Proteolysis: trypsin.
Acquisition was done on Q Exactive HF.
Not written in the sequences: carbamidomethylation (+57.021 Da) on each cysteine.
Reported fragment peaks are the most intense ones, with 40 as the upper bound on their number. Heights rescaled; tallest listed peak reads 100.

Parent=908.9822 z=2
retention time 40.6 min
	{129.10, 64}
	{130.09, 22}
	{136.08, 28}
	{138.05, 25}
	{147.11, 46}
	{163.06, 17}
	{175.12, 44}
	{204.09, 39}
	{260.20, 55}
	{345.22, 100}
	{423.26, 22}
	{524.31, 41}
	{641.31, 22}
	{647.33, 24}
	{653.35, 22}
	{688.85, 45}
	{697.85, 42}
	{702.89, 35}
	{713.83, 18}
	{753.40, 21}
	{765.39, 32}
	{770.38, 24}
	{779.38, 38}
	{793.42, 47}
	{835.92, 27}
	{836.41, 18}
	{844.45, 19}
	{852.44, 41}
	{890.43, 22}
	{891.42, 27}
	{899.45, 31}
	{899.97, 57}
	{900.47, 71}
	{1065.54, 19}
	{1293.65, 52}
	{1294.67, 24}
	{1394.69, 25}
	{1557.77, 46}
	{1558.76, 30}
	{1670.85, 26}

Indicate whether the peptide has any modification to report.
Negative.

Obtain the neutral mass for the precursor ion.
Computed: 1815.950 Da. Method: (m/z − 1.00728) × 2.

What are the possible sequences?
1) LPSQGNRPQSVETYLK [secure]

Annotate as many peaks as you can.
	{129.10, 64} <y1-H2O>
	{130.09, 22} <y1-NH3>
	{136.08, 28} <immonium Y>
	{138.05, 25} <?>
	{147.11, 46} <y1>
	{163.06, 17} <?>
	{175.12, 44} <?>
	{204.09, 39} <?>
	{260.20, 55} <y2>
	{345.22, 100} <?>
	{423.26, 22} <y3>
	{524.31, 41} <y4>
	{641.31, 22} <?>
	{647.33, 24} <b12 2+>
	{653.35, 22} <y5>
	{688.85, 45} <b13-H2O 2+>
	{697.85, 42} <b13 2+>
	{702.89, 35} <?>
	{713.83, 18} <?>
	{753.40, 21} <b7>
	{765.39, 32} <?>
	{770.38, 24} <b14-H2O 2+>
	{779.38, 38} <b14 2+>
	{793.42, 47} <?>
	{835.92, 27} <b15 2+>
	{836.41, 18} <?>
	{844.45, 19} <?>
	{852.44, 41} <y15 2+>
	{890.43, 22} <?>
	{891.42, 27} <?>
	{899.45, 31} <?>
	{899.97, 57} <parent-H2O 2+>
	{900.47, 71} <parent-NH3 2+>
	{1065.54, 19} <b10>
	{1293.65, 52} <b12>
	{1294.67, 24} <?>
	{1394.69, 25} <b13>
	{1557.77, 46} <b14>
	{1558.76, 30} <?>
	{1670.85, 26} <b15>